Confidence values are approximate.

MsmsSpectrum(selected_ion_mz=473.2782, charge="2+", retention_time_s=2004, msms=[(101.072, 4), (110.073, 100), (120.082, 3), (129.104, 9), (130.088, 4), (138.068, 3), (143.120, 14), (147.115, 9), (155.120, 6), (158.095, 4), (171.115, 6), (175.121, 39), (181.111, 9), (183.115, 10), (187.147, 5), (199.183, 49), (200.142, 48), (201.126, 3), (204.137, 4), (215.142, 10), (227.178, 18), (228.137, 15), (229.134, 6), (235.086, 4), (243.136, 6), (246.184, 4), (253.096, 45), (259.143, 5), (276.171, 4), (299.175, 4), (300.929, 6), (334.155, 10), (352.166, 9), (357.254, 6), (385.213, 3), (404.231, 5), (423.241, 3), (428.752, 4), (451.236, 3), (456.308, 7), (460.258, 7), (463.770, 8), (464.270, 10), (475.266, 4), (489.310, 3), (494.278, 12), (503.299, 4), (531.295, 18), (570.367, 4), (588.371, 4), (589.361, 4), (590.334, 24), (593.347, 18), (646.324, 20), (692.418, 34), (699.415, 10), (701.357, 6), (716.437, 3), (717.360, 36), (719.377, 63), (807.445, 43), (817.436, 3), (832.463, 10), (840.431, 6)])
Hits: {"LLESVQTR": 0.99}
Elemental formula: C40H72N12O14 | Calculated mass: 944.5291 Da | Species: Leuconostoc gasicomitatum | Observed mass: 944.542 Da
Labelled peaks: 719.377 (y(6)) | 199.183 (a(2)) | 175.121 (y(1)) | 590.334 (y(5)) | 227.178 (b(2)) | 464.270 (precursor-H2O^2) | 832.463 (y(7)) | 259.143 (y(2)-NH3) | 404.231 (y(3)) | 158.095 (y(1)-NH3) | 503.299 (y(4)) | 101.072 (Q immonium) | 276.171 (y(2))
Likely also present: HDVVAFTR (2+), giving 253.096 (b(2)) | 352.166 (b(3)) | 423.241 (y(3)) | 451.236 (b(4)) | 494.278 (y(4)) | 593.347 (y(5)) | 692.418 (y(6)) | 807.445 (y(7))

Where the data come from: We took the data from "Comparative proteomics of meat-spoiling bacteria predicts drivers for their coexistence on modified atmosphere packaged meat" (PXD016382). The protein sample was treated with trypsin for digestion. Which instrument and fragmentation? Q Exactive HF-X and HCD.